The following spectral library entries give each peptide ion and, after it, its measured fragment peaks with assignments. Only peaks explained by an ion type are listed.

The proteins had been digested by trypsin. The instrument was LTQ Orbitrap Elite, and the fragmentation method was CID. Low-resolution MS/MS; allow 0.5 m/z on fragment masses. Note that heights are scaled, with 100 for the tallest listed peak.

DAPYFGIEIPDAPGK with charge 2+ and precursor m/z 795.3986
peak 301.15 I=13 "y3"; peak 584.35 I=54 "y6"; peak 594.26 I=17 "b5"; peak 680.42 I=13 "y7-NH3"; peak 697.44 I=16 "y7"; peak 702.43 I=100 "y13^2+"; peak 746.54 I=6 "b7-H2O"; peak 764.44 I=18 "b7"
peak 826.51 I=37 "y8"; peak 893.48 I=13 "b8"; peak 921.59 I=6 "y9-H2O"; peak 939.66 I=10 "y9"; peak 988.46 I=7 "b9-H2O"; peak 996.56 I=44 "y10"; peak 1006.52 I=50 "b9"; peak 1007.49 I=8 "b9 iso1"
peak 1103.62 I=9 "b10"; peak 1143.71 I=18 "y11"; peak 1289.68 I=29 "b12"
P(correct): 99%

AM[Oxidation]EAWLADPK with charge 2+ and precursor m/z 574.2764
peak 201.06 I=6 "b2-H2O"; peak 219.11 I=11 "b2"; peak 226.22 I=5 "y2-H2O"; peak 244.14 I=36 "y2"; peak 348.14 I=9 "b3"; peak 359.26 I=18 "y3"; peak 419.27 I=14 "b4"; peak 430.31 I=18 "y4"
peak 543.36 I=30 "y5"; peak 565.05 I=100 "parent-H2O^2+"; peak 605.29 I=31 "b5"; peak 700.29 I=6 "b6-H2O"; peak 718.32 I=25 "b6"; peak 729.38 I=51 "y6"; peak 789.27 I=28 "b7"; peak 800.48 I=33 "y7"
peak 886.51 I=6 "b8-H2O"; peak 904.42 I=42 "b8"; peak 929.51 I=86 "y8"
P(correct): 99%

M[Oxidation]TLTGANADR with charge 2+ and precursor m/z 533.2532
peak 175.15 I=1 "y1"; peak 249.10 I=8 "b2"; peak 290.11 I=1 "y2"; peak 361.12 I=1 "y3"; peak 362.12 I=9 "b3"; peak 445.20 I=5 "b4-H2O"; peak 446.28 I=1 "b4-H2O iso1"; peak 463.16 I=6 "b4"
peak 475.20 I=5 "y4"; peak 492.37 I=5 "a5"; peak 524.27 I=100 "parent-H2O^2+"; peak 546.25 I=3 "y5"; peak 573.24 I=3 "b6-H2O"; peak 603.28 I=20 "y6"; peak 704.29 I=32 "y7"; peak 705.31 I=3 "b7"
peak 817.38 I=11 "y8"; peak 818.45 I=1 "y8 iso1"
P(correct): 99%